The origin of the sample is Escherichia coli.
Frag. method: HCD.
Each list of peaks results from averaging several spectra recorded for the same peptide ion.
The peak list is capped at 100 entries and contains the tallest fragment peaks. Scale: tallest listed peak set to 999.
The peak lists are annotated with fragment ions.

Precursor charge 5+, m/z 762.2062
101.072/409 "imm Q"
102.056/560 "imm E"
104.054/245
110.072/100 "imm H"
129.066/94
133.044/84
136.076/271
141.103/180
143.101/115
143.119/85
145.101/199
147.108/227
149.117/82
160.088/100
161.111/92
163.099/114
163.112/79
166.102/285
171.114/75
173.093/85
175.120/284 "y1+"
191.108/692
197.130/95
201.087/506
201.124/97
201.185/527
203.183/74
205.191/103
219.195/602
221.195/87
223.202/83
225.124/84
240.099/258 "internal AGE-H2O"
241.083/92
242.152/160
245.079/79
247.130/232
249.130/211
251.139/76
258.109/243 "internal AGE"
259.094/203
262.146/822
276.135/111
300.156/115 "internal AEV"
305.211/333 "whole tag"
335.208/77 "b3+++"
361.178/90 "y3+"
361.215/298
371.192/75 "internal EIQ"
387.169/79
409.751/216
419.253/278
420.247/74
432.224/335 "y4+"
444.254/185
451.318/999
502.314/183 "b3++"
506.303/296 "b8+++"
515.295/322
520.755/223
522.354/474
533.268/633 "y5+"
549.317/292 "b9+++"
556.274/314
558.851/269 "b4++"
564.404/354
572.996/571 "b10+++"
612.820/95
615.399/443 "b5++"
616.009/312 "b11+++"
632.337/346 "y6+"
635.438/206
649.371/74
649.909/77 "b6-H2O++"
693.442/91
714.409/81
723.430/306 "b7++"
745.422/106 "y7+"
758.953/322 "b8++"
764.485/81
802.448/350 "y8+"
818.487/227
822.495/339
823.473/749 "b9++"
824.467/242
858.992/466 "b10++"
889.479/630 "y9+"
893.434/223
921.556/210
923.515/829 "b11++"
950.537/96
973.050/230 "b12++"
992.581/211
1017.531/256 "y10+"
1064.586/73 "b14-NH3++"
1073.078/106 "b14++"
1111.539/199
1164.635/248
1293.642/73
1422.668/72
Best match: [iTRAQ8plex]-K[iTRAQ8plex]HEIISEAEAEVAEIQEQFQSGLVTAGER
How sure: 99%
Close rivals: none in contention
Matched intensity: 43%
Species: Escherichia coli
Order taken from the database: K1-E3, S6-E7, A13-E14, I15-F19, G27-E28